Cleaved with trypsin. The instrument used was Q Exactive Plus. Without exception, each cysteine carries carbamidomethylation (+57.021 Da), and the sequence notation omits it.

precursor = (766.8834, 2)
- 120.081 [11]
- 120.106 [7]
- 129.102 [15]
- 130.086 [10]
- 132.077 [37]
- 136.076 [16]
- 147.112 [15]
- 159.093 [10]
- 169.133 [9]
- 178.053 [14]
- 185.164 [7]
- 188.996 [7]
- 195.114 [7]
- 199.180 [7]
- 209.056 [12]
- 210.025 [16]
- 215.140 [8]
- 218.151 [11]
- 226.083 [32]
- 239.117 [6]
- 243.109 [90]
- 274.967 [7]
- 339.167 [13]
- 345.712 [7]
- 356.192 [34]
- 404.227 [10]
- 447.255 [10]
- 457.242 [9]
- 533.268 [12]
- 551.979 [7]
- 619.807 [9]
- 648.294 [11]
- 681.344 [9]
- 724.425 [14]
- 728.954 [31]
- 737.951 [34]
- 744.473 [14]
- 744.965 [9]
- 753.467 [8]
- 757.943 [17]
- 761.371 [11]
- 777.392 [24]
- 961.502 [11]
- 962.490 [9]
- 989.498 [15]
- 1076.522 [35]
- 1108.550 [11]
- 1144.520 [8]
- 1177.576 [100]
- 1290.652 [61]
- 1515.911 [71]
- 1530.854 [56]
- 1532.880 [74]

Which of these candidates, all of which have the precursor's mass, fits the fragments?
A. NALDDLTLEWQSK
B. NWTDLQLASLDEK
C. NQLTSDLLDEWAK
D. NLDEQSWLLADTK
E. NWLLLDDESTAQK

Answer C: NQLTSDLLDEWAK. Matched b and y ions: 1 for A, 1 for B, 13 for C, 1 for D and 2 for E.

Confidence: near certain, 99%
Assigned peaks: y10 1177.576 | b2 243.109 | y11 1290.652 | y9 1076.522 | b3 356.192 | b2-17 226.083 | y8 989.498 | y1 147.112 | y1-18 129.102 | b3-17 339.167 | y4 533.268 | y5 648.294 | y2 218.151 | y6 761.371 | y3 404.227 | imm W 159.093 | y1-17 130.086 | b4 457.242 | internal LT 215.140